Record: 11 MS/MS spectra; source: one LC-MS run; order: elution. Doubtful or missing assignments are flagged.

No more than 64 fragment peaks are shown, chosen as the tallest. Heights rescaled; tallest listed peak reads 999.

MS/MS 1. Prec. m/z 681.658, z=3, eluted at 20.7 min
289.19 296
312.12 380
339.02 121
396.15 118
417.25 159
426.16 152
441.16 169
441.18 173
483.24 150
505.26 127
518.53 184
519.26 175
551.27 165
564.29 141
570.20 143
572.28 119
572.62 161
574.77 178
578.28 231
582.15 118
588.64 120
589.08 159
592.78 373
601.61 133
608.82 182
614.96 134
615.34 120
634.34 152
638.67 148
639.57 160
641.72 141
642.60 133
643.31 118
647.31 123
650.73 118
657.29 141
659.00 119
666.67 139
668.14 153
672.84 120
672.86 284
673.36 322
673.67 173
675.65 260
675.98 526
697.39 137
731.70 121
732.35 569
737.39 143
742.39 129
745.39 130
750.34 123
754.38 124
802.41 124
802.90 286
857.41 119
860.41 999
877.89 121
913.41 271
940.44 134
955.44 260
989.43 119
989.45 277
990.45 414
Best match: EAEEE(-18.01)EKKVEGAGEEQAAK (50%); EAEE(-18.01)EEKKVEGAGEEQAAK (20%); EAEEEE(-18.01)KKVEGAGEEQAAK (20%)
Observed mass: 2041.952 Da
Peak labels under the best match: 860.41 y(9), 732.35 y(7), 675.98 prec-NH3+++, 312.12 b(3)-H2O, 673.36 y(13)++ iso1, 289.19 y(3), 672.86 y(13)++, 989.45 y(10), 913.41 b(17)++, 675.65 prec-H2O+++, 955.44 b(8), 608.82 y(12)++, 441.16 b(4)-H2O, 417.25 y(4), 570.20 b(5), 737.39 y(14)++, 614.96 y(17)+++, 647.31 b(12)-H2O++, 877.89 b(16)++, 857.41 y(16)++

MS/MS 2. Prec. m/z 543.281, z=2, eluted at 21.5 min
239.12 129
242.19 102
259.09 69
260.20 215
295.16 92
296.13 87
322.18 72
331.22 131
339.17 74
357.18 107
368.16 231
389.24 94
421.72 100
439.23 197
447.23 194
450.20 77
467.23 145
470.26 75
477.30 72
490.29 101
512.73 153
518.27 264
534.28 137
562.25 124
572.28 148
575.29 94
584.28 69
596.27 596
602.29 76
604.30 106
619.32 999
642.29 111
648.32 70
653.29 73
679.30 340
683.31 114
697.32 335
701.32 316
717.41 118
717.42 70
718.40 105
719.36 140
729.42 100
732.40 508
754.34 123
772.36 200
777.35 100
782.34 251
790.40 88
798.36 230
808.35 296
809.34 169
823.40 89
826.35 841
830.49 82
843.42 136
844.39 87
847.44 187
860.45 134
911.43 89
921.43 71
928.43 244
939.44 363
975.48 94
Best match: not identified
Observed mass: 1084.547 Da

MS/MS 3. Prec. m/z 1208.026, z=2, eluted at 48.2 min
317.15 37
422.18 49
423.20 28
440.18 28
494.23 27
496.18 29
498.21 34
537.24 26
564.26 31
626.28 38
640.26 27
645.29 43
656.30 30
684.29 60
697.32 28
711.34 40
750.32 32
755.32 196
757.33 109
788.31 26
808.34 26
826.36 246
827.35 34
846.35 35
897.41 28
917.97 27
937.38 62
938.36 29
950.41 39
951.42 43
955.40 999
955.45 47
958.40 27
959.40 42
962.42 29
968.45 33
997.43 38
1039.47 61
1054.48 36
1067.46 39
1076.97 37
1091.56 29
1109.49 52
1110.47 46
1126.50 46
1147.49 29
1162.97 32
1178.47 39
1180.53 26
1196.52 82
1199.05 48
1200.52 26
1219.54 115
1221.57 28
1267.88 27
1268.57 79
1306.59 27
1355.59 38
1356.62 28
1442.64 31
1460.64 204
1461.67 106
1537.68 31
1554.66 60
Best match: EAPAEGEAAEPGSPTAAEGEAASAASS (90%)
Elemental formula: C97H151N27O45
Intensity explained: 57%
Observed mass: 2414.037 Da
Peak labels: 955.40 b(10), 826.36 b(9), 1460.64 y(17), 755.32 b(8), 1219.54 y(14), 1196.52 b(13), 937.38 b(10)-H2O, 684.29 b(7), 1109.49 b(12), 422.18 y(5), 950.41 y(11), 317.15 y(4)-H2O, 498.21 b(5), 750.32 y(9), 1442.64 y(17)-H2O, 564.26 y(7), 1306.59 y(15), 537.24 b(6)-H2O, 808.34 b(9)-H2O

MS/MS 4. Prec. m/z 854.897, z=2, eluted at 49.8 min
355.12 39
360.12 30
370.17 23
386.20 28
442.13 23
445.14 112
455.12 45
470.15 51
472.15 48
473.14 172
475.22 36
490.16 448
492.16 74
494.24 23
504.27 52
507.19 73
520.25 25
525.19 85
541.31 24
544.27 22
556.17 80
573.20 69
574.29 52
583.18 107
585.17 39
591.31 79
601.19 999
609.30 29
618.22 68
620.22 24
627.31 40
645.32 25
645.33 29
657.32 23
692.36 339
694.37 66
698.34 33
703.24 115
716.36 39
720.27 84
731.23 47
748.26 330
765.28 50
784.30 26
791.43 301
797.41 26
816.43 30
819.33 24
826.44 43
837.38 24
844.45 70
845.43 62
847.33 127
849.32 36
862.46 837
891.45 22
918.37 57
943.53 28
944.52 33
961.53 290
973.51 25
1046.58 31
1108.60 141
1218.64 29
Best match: MD(-18.01)ENEFVAVTSTNAAK (45%); MDE(-18.01)NEFVAVTSTNAAK (35%); MDENE(-18.01)FVAVTSTNAAK (10%)
Observed mass: 1707.779 Da
Peak labels under the best match: 601.19 b(5), 862.46 y(9), 692.36 y(7), 748.26 b(6), 791.43 y(8), 961.53 y(10), 1108.60 y(11), 847.33 b(7), 583.18 b(5)-H2O, 720.27 a(6), 591.31 y(6), 844.45 y(9)-H2O, 573.20 a(5), 845.43 y(9)-NH3, 918.37 b(8), 504.27 y(5), 574.29 y(6)-NH3, 470.15 int D(-18.01)ENE, 472.15 b(4), 731.23 b(6)-NH3, 455.12 b(4)-NH3, 944.52 y(10)-NH3, 386.20 y(4)-NH3, 943.53 y(10)-H2O, 819.33 a(7)

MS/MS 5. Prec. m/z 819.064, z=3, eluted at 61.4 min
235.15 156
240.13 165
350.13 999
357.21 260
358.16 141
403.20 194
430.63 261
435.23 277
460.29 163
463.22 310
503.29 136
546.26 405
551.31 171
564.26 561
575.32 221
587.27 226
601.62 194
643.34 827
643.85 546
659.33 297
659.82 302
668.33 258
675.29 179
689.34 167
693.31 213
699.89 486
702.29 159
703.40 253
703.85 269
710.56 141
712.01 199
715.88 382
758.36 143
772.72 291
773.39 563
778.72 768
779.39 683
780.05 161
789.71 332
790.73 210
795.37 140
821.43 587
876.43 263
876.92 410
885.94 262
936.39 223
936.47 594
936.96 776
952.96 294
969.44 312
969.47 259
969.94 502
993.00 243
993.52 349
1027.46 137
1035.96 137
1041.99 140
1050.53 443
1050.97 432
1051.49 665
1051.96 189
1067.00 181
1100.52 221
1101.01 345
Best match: YADLTEDQLP(+15.99)SC(+71.04)ESLKDTIAR (35%)
Observed mass: 2454.170 Da
Peak labels: 350.13 b(3), 564.26 b(5), 546.26 b(5)-H2O, 463.22 b(4), 703.85 y(12)++, 703.40 y(6), 936.39 b(8), 575.32 y(5), 693.31 b(6), 675.29 b(6)-H2O, 460.29 y(4)

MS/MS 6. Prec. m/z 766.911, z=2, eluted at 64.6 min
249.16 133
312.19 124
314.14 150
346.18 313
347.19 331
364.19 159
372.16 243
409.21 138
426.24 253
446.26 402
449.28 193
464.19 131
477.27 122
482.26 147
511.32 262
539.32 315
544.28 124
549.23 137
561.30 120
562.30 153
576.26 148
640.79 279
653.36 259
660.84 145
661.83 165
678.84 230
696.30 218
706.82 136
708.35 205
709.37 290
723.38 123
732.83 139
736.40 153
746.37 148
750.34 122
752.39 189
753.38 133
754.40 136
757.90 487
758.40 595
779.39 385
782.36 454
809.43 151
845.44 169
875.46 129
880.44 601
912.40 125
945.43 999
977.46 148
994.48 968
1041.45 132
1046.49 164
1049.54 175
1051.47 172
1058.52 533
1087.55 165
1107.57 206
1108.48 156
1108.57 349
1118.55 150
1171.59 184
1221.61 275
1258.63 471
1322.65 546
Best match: PLTNLNTAFDVAEK (99%)
Elemental formula: C68H109N17O23
Intensity explained: 46%
Observed mass: 1531.807 Da
Peak labels: 994.48 y(9), 880.44 y(8), 758.40 prec-NH3++, 1322.65 y(12), 757.90 prec-H2O++, 446.26 y(4), 779.39 y(7), 347.19 y(3), 539.32 b(5), 709.37 y(13)-H2O++, 1221.61 y(11), 511.32 a(5), 653.36 b(6), 426.24 b(4), 1107.57 y(10), 708.35 y(6), 661.83 y(12)++, 1087.55 b(10), 736.40 b(7)-H2O, 977.46 y(9)-NH3, 409.21 b(4)-NH3, 754.40 b(7), 312.19 b(3)

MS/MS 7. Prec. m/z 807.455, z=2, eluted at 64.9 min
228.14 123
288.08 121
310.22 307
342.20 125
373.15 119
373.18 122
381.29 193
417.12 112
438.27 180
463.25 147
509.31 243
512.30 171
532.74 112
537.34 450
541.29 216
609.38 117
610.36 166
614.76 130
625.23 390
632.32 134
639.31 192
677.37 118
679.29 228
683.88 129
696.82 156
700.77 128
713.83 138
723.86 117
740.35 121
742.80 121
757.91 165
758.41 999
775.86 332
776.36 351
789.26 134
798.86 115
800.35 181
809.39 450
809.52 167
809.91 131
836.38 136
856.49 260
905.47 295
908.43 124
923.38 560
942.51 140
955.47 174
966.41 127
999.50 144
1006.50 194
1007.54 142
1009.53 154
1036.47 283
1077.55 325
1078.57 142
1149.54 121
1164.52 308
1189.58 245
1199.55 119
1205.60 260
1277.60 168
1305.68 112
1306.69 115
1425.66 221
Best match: VPLVQATFPENAVTK (50%)
Observed mass: 1612.895 Da
Peak labels: 758.41 y(7), 537.34 b(5), 1077.55 y(10), 310.22 b(3), 905.47 y(8), 856.49 b(8), 1205.60 y(11), 509.31 int PLVQA, 438.27 int PLVQ, 757.91 y(14)++

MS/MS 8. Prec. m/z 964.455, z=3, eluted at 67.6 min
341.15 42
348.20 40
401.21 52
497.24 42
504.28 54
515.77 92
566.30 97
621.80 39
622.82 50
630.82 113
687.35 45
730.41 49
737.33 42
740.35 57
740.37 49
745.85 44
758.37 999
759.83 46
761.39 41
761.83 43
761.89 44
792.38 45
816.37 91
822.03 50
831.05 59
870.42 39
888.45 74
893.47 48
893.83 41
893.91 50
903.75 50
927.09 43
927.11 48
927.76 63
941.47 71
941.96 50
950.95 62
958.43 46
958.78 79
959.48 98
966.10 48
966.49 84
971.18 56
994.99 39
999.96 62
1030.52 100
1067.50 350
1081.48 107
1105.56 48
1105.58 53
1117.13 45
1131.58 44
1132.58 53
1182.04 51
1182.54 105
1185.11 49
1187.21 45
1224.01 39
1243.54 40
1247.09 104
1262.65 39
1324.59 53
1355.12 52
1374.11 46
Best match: LATDKNDPHLC(+47.98)DFIETHYLNEQVK (40%)
Observed mass: 2890.343 Da
Peak labels: 758.37 b(7), 1067.50 y(17)++, 630.82 y(10)++, 1081.48 b(18)++, 1182.54 y(19)++ iso1, 1030.52 y(8), 566.30 y(9)++, 515.77 y(8)++, 816.37 b(14)++, 958.78 prec-NH3+++, 999.96 b(17)++, 740.35 b(7)-H2O, 1132.58 y(9) iso1, 401.21 b(4), 1182.04 y(19)++, 893.91 y(14)++, 730.41 y(6), 1105.56 b(10), 893.47 y(7), 759.83 b(13)++, 687.35 y(11)++, 1131.58 y(9), 348.20 int PHL, 621.80 y(10)-H2O++

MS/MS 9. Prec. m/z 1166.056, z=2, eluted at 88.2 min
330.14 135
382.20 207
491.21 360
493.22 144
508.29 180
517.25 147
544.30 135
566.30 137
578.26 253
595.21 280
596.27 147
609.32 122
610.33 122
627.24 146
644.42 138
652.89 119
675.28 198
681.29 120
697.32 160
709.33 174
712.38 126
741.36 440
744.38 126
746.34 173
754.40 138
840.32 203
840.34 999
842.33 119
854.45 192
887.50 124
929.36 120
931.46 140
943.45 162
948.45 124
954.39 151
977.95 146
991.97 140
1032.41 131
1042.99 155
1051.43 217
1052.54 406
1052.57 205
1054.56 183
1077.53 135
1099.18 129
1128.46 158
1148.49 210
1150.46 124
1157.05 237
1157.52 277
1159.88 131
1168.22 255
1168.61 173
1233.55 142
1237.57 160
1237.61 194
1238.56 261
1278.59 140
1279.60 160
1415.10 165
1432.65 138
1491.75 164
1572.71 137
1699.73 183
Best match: FVEDSFDPNIN(+0.98)PTIGASFMTK (45%); FVEDSFDPN(+0.98)INPTIGASFMTK (35%)
Observed mass: 2330.097 Da
Peak labels under the best match: 840.34 b(7), 741.36 y(7), 1052.54 y(10), 491.21 b(4), 1157.52 prec-NH3++, 578.26 b(5), 1157.05 prec-H2O++, 1051.43 b(9), 854.45 y(8), 1491.75 y(14), 1042.99 y(19)++, 596.27 y(5)-NH3, 1572.71 b(14)-H2O

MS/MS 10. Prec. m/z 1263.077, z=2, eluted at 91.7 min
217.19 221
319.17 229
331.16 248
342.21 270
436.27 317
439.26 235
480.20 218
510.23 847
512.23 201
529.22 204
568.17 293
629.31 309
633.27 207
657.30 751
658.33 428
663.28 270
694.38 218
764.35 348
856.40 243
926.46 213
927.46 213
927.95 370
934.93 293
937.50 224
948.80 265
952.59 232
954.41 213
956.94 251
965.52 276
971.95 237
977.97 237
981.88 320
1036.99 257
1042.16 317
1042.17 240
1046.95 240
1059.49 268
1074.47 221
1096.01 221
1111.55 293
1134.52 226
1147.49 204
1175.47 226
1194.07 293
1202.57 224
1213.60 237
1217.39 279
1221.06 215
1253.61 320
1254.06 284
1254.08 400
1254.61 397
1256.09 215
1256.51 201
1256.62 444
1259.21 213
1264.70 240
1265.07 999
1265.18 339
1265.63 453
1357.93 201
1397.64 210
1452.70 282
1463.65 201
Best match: no peptide assigned
Observed mass: 2524.139 Da

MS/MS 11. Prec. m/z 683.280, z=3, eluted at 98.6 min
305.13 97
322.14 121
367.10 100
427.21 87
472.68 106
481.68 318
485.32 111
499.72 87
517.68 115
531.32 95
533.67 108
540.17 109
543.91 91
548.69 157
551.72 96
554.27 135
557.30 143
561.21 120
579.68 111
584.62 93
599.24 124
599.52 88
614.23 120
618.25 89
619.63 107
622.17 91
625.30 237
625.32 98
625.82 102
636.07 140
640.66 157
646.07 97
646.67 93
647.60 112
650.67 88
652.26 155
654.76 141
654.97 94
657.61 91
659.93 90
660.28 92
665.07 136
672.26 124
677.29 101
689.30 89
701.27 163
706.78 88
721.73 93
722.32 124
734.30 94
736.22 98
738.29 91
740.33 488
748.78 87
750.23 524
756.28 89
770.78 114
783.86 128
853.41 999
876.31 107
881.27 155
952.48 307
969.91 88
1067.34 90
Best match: NLDPEQMSQVLDAMFEK plus an iron(III) ion in place of three protons (+52.911 Da), site not determined (90%)
Observed mass: 2046.818 Da
Peak labels: 853.41 y(7), 750.23 b(6), 740.33 y(6), 952.48 y(8), 625.30 y(5), 881.27 b(7), 554.27 y(4), 722.32 y(6)-H2O, 622.17 b(5), 427.21 y(7)++

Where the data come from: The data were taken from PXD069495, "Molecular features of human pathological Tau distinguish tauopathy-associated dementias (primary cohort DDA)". The sample was prepared from Homo sapiens. Recorded for this sample: material: cerebral cortex; clinical group: Alzheimer disease; extract: sarkosyl-insoluble fraction. Cleavage enzyme: trypsin. The experiment used timsTOF Pro as its mass spectrometer.